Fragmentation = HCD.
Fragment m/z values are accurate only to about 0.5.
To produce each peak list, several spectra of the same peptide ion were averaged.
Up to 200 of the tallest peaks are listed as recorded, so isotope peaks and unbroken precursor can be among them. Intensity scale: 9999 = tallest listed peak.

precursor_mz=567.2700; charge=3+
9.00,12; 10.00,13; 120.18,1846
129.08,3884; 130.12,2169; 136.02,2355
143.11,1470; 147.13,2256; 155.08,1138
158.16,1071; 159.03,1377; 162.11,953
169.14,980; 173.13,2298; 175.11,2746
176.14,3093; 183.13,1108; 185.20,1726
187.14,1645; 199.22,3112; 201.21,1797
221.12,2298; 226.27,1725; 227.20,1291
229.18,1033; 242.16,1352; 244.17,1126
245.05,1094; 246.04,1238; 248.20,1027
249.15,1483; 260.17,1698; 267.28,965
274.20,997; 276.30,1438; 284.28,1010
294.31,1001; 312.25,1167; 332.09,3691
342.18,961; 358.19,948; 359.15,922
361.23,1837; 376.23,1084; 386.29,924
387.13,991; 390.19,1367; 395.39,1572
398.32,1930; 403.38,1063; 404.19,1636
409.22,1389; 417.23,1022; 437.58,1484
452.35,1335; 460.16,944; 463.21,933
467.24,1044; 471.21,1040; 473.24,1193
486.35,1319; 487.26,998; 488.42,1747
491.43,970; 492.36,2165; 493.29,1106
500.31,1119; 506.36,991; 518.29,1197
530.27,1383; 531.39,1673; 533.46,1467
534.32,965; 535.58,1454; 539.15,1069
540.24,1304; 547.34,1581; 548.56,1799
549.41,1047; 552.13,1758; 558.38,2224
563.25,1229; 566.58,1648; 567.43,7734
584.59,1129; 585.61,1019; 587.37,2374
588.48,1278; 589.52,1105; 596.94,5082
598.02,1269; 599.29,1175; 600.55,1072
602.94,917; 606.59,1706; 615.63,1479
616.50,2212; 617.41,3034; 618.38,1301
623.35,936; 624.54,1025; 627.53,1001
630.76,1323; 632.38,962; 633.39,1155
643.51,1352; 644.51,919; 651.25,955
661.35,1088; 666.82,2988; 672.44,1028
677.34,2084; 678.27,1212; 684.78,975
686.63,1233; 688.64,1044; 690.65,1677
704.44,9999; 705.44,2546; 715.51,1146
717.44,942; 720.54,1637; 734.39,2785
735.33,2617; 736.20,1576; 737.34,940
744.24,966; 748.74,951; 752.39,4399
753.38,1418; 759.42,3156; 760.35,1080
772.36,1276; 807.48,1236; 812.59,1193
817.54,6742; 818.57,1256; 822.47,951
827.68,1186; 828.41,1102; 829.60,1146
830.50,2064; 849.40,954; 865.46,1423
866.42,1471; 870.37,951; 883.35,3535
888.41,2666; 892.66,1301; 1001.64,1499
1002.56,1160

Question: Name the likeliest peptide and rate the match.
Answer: QHQDADGMLSEDLLK
Confidence in the match: confident

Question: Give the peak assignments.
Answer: 129.08 is y1-18, 147.13 is y1, 248.20 is b2-18, 249.15 is b2-17, 260.17 is y2, 376.23 is b3-18, 488.42 is y4, 563.25 is b5-17, 617.41 is y5, 618.38 is y5 M+1, 677.34 is b6-18, 704.44 is y6, 705.44 is y6 M+1, 752.39 is b7, 753.38 is b7 M+1, 817.54 is y7, 818.57 is y7 M+1, 883.35 is b8

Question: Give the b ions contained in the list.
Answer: b7 and b8.